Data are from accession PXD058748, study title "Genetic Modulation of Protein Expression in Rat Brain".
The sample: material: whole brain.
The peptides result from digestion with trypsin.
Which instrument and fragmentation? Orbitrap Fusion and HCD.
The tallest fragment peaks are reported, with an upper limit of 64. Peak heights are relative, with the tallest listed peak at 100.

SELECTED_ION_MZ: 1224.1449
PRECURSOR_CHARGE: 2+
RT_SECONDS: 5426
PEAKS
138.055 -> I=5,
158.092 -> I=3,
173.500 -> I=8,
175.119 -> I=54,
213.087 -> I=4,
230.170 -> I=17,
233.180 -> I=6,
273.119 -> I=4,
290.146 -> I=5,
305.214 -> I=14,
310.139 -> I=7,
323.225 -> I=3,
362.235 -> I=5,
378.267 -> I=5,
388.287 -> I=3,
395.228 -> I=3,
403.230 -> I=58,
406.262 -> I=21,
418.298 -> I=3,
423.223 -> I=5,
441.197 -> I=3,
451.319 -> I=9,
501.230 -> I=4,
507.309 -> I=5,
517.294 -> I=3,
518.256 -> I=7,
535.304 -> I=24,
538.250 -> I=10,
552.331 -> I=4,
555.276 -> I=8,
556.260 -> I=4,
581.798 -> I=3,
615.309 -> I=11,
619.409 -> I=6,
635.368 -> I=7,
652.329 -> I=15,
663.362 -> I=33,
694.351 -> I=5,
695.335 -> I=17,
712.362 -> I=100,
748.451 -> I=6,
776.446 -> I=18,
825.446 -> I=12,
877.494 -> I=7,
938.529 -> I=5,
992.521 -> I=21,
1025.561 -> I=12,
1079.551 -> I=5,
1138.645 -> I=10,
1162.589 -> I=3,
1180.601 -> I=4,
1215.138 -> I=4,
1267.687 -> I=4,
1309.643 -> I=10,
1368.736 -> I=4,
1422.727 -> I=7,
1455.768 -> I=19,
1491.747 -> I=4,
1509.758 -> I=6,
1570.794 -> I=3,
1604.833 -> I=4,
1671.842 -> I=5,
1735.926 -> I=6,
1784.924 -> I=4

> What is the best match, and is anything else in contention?
[+304.2071]-TEQLTDSTEISLLPPDIDR
Confidence in the match: confident, 99%

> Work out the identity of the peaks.
| m/z | ion |
|---|---|
| 175.119 | y1 +R |
| 290.146 | y2 +D |
| 403.230 | y3 +I |
| 518.256 | y4 +D |
| 615.309 | y5 +P |
| 712.362 | y6 +P |
| 825.446 | y7 +L |
| 938.529 | y8 +L |
| 1025.561 | y9 +S |
| 1138.645 | y10 +I |
| 1267.687 | y11 +E |
| 1368.736 | y12 +T |
| 1455.768 | y13 +S |
| 1570.794 | y14 +D |
| 1671.842 | y15 +T |
| 1784.924 | y16 +L |
| 406.262 | b1 +[+304.2071]-T |
| 535.304 | b2 +E |
| 663.362 | b3 +Q |
| 776.446 | b4 +L |
| 877.494 | b5 +T |
| 992.521 | b6 +D |
| 1079.551 | b7 +S |
| 1180.601 | b8 +T |
| 1309.643 | b9 +E |
| 1422.727 | b10 +I |
| 1509.758 | b11 +S |
| 1735.926 | b13 +LL |
| 158.092 | y1-NH3 |
| 273.119 | y2-NH3 |
| 501.230 | y4-NH3 |
| 694.351 | y6-H2O |
| 695.335 | y6-NH3 |
| 517.294 | b2-H2O |
| 1162.589 | b8-H2O |
| 1491.747 | b11-H2O |
| 1604.833 | b12-H2O |
| 378.267 | a1 |
| 507.309 | a2 |
| 635.368 | a3 |
| 748.451 | a4 |
| 1215.138 | precursor-H2O++ |
| 213.087 | int. PD |
| 310.139 | int. PPD |
| 423.223 | int. LPPD |
| 441.197 | int. PDID |
| 538.250 | int. PPDID |
| 305.214 | cleaved tag |